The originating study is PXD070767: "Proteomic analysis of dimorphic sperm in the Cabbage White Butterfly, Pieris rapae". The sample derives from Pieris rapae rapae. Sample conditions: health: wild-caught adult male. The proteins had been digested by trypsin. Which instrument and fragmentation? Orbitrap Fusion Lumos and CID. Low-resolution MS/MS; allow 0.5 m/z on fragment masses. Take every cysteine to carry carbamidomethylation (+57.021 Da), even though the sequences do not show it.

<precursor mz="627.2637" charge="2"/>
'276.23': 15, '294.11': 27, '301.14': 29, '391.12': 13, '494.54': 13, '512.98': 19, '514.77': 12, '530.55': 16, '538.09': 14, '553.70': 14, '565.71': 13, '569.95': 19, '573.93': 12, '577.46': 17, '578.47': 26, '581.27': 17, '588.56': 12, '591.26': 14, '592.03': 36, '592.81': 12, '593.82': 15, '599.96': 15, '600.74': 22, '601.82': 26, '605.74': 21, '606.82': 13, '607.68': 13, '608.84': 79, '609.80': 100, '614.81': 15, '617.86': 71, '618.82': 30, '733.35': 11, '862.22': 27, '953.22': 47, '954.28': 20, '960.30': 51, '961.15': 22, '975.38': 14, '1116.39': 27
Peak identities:
y2	294.11
y7	953.22
y8	1116.39
b2	301.14
b7	960.30
y3-H2O	391.12
prec-H2O++	617.86
y7 13C	954.28
b7 13C	961.15
First choice: HYWDENDFK
How sure: 0.95
Modified residues: none; Calculated mass: 1252.5149 Da; Mass error: -1.6 ppm; Bonds covered: 3 of 8; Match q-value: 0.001; Neutral mass: 1252.513 Da